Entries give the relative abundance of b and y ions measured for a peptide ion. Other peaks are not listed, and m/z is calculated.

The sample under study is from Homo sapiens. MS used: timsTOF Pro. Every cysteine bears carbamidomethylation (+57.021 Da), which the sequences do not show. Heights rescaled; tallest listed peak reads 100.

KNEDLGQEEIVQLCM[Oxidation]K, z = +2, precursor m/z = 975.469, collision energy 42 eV
[
372.188   69 b3
454.179   81 y3
487.215   53 b4
567.263   76 y4
600.299   100 b5
695.321   78 y5
785.379   31 b7
794.390   60 y6
907.474   58 y7
914.421   56 b8
1036.517   75 y8
1156.548   78 b10
1350.639   18 y11
1383.675   29 b12
]

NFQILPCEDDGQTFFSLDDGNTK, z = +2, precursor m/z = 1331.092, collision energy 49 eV
[
390.177   35 b3
503.261   92 b4
616.345   82 b5
649.279   45 y6
849.395   33 y8
1143.532   83 y10
1244.579   100 y11
]

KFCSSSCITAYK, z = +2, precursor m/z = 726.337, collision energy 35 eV
[
276.171   89 b2
310.176   40 y2
381.213   72 y3
436.201   83 b3
523.233   38 b4
697.297   11 b6
755.376   10 y6
842.408   36 y7
857.328   100 b7
929.440   50 y8
970.412   42 b8
1071.460   30 b9
1142.497   46 b10
1176.502   12 y10
1323.571   9 y11
]

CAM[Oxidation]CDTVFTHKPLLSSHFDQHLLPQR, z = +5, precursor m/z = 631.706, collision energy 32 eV
[
379.110   80 b3
400.230   90 y3
446.262   35 y7++
513.314   53 y4
539.141   23 b4
577.309   75 y9++
626.398   100 y5
654.168   49 b5
684.281   51 b11++
689.355   25 y11++
732.871   74 y12++
755.216   23 b6
763.457   33 y6
789.413   46 y13++
958.529   45 y16++
1006.543   53 y8
1027.058   66 y17++
1239.459   48 b10
]

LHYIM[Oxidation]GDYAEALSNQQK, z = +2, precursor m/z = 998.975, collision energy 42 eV
[
251.150   65 b2
403.230   20 y3
414.214   100 b3
527.298   35 b4
604.305   56 y5
674.333   38 b5
917.469   45 y8
988.506   48 y9
1009.445   19 b8
1080.482   20 b9
1151.569   39 y10
1323.618   10 y12
]

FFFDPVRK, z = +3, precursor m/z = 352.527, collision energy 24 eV
[
303.214   15 y2
402.282   25 y3
499.335   100 y4
614.362   18 y5
761.430   19 y6
]

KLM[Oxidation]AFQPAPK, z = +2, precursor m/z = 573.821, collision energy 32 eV
[
242.186   40 b2
244.166   54 y2
315.203   7 y3
389.222   43 b3
412.255   83 y4
460.259   43 b4
607.327   51 b5
687.382   35 y6
735.386   74 b6
758.420   100 y7
832.439   31 b7
903.476   34 b8
905.455   65 y8
1018.539   31 y9
]

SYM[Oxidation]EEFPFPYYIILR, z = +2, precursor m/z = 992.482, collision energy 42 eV
[
251.103   68 b2
288.203   51 y2
398.138   67 b3
401.287   44 y3
514.371   44 y4
527.181   29 b4
656.223   100 b5
677.434   23 y5
803.292   35 b6
900.344   39 b7
937.551   65 y7
1047.413   22 b8
1084.619   26 y8
1181.672   72 y9
1328.740   26 y10
1457.783   24 y11
]

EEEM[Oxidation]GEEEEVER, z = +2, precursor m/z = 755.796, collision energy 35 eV
[
259.092   22 b2
304.162   72 y2
388.135   37 b3
403.230   40 y3
532.273   77 y4
535.170   36 b4
592.192   64 b5
661.315   67 y5
721.234   19 b6
790.358   100 y6
850.277   21 b7
919.400   37 y7
976.422   67 y8
979.320   32 b8
1123.457   20 y9
1252.500   18 y10
1336.473   23 b11
]